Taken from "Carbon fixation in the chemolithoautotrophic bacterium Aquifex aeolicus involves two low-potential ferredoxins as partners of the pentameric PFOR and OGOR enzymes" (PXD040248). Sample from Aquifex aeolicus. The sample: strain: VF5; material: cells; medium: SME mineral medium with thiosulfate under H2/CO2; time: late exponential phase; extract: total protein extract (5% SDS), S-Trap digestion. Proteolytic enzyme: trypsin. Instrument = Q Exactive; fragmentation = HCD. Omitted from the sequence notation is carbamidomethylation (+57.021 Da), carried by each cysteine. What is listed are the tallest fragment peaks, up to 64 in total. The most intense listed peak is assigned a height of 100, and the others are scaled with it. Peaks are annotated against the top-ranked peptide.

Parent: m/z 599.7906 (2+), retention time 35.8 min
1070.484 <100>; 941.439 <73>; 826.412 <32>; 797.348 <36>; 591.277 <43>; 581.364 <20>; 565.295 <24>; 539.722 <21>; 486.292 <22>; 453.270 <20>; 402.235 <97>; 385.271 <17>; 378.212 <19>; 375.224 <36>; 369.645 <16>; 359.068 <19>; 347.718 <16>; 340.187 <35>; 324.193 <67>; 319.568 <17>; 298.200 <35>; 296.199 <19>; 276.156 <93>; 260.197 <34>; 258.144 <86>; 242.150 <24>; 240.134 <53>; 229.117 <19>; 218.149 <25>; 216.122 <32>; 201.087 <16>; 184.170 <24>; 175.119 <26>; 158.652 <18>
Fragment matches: y2 +AK = 218.149 | y4 +PS = 402.235 | y5 +Y = 565.295 | y7 +FN = 826.412 | y8 +D = 941.439 | y9 +E = 1070.484 | b2 +KE = 258.144 | b6 = 797.348 | b2-H2O = 240.134 | p-NH3²⁺ = 591.277
ID: KEDFNYPSAK (prob. 0.99)
Modified residues: none
Calculated mass: 1197.5666 Da
Precursor mass error: +0.0 ppm
Intensity explained: 46%
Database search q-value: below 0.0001
From protein: Uncharacterized protein aq_711 (aq_711, O66927)
Organism: Aquifex aeolicus
Observed mass: 1197.567 Da